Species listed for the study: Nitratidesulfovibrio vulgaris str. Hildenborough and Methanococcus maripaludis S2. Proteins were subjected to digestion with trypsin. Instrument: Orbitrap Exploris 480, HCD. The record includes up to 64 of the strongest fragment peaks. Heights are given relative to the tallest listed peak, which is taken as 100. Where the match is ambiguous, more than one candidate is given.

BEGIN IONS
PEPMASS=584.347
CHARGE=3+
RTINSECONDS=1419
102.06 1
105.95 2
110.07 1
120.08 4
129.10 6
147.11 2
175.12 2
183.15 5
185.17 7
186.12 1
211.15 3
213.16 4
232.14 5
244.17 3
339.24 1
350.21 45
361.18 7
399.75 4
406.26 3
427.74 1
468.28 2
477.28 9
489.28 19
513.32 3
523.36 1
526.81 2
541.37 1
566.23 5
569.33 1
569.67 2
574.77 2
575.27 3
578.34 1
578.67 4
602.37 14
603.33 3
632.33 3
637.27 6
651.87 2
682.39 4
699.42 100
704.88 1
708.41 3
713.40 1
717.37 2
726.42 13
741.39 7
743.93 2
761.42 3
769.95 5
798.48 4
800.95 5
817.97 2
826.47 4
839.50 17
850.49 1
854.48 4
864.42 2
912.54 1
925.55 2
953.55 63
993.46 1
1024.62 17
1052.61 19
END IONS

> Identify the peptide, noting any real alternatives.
{"VLLREDLNVPLKEGR": 0.99}

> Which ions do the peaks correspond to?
[(175.12, "y1"), (232.14, "y2"), (361.18, "y3"), (489.28, "y4"), (602.37, "y5"), (699.42, "y6"), (350.21, "y6 2+"), (798.48, "y7"), (399.75, "y7 2+"), (912.54, "y8"), (513.32, "y9 2+"), (713.40, "y12 2+"), (769.95, "y13 2+"), (213.16, "b2"), (726.42, "b6"), (839.50, "b7"), (953.55, "b8"), (477.28, "b8 2+"), (1052.61, "b9"), (526.81, "b9 2+"), (682.39, "y6-NH3"), (704.88, "y12-NH3 2+"), (761.42, "y13-NH3 2+"), (817.97, "y14-NH3 2+"), (708.41, "b6-H2O"), (185.17, "a2"), (925.55, "a8"), (1024.62, "a9"), (578.34, "p-H2O 3+"), (578.67, "p-NH3 3+"), (183.15, "internal PL-CO"), (211.15, "internal PL"), (339.24, "internal PLK"), (102.06, "immonium E")]

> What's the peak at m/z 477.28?
The identity of the m/z 477.28 peak is b8 2+: the first 8 residues (VLLREDLN), charge 2+.

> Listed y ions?
y1, y2, y3, y4, y5, y6, y7, y8, y9, y12 and y13.